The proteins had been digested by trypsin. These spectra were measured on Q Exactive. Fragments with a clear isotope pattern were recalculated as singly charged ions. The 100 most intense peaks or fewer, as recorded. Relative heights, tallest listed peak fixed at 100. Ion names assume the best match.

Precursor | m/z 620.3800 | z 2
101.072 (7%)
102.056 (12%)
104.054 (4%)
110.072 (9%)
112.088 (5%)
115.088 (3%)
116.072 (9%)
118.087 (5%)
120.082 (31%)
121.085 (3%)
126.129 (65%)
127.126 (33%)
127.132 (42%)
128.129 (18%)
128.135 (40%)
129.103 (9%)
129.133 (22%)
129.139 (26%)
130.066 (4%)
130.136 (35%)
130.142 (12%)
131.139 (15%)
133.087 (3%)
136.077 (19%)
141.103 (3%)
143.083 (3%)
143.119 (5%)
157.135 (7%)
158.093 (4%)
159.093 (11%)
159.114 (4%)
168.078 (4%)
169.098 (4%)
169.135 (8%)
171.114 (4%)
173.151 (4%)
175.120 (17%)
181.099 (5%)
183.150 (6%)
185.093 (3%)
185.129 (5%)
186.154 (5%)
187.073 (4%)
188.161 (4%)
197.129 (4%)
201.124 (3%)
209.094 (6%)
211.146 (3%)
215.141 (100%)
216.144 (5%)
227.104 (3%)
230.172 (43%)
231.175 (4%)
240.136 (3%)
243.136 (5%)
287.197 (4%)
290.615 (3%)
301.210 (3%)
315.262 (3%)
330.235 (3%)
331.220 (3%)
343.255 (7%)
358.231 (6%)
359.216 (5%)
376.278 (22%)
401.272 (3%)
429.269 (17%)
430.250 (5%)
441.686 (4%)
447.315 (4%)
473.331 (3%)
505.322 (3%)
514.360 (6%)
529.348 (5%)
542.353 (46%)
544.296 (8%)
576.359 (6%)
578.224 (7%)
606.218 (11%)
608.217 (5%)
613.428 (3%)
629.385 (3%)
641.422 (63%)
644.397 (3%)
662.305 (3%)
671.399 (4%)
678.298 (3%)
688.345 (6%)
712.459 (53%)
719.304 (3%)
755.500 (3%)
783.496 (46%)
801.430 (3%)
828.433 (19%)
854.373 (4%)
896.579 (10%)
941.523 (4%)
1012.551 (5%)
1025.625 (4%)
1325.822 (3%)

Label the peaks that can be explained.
[(118.09, "y1 +V"), (215.14, "y2 +P"), (287.20, "b1 +[+229.1629]-G"), (358.23, "b2 +A"), (429.27, "b3 +A"), (542.35, "b4 +L"), (641.42, "b5 +V"), (712.46, "b6 +A"), (783.50, "b7 +A"), (896.58, "b8 +L"), (1025.63, "b9 +E"), (197.13, "y2-18"), (330.24, "a2"), (401.27, "a3"), (514.36, "a4"), (613.43, "a5"), (755.50, "a7"), (115.09, "int AA-28"), (143.08, "int AA"), (143.12, "int VA-28"), (157.14, "int AL-28"), (171.11, "int VA"), (185.13, "int AL"), (209.09, "int EP-18"), (227.10, "int EP"), (243.14, "int LE"), (102.06, "immonium E"), (230.17, "whole tag"), (126.13, "reporter ion"), (127.13, "reporter ion"), (127.13, "reporter ion"), (128.13, "reporter ion"), (128.14, "reporter ion"), (129.13, "reporter ion"), (129.14, "reporter ion"), (130.14, "reporter ion"), (130.14, "reporter ion"), (131.14, "reporter ion"), (216.14, "y2 iso1"), (231.18, "whole tag iso1")]

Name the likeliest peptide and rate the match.
[+229.1629]-GAALVAALEPV, very strong, 99%

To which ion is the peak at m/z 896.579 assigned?
m/z 896.579: b8, the first 8 residues (GAALVAAL), charge 1+.

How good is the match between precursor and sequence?
The mass error is +1.4 ppm, as the calculated m/z is 620.3791.

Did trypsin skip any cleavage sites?
None present.

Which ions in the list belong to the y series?
y1 and y2.